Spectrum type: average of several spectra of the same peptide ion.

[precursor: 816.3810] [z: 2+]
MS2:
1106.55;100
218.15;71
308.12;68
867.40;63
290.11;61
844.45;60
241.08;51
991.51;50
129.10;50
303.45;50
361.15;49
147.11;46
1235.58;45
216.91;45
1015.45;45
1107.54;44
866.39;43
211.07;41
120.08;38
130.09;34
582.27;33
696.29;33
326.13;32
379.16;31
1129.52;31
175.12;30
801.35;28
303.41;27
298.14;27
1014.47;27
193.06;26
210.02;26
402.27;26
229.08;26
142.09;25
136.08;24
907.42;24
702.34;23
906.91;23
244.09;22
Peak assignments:
147.11	y1
218.15	y2
402.27	y4
844.45	y8
991.51	y9
1106.55	y10
1235.58	y11
702.34	y13 2+
229.08	b2
326.13	b3
129.10	y1-H2O
130.09	y1-NH3
211.07	b2-H2O
308.12	b3-H2O
379.16	b4-H2O
298.14	a3
120.08	imm(F)
1107.54	y10 isotope
Plausible peptides:
1. (+42.01)-EGPAEDFANQEAIAK 99%
PTMs: acetylation on the N-terminus; Molecular formula: C70H106N18O27; Calculated monoisotopic mass: 1630.7475 Da; Matched intensity: 51%; Bonds covered: 9 of 14; Protein: Chaperone protein HtpG (htpG, P0A6Z3); Position in protein: 384-398; Order taken from the database: E1-G2, A8-E11, A12-I13

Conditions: Organism of origin: Escherichia coli. Fragmentation by HCD.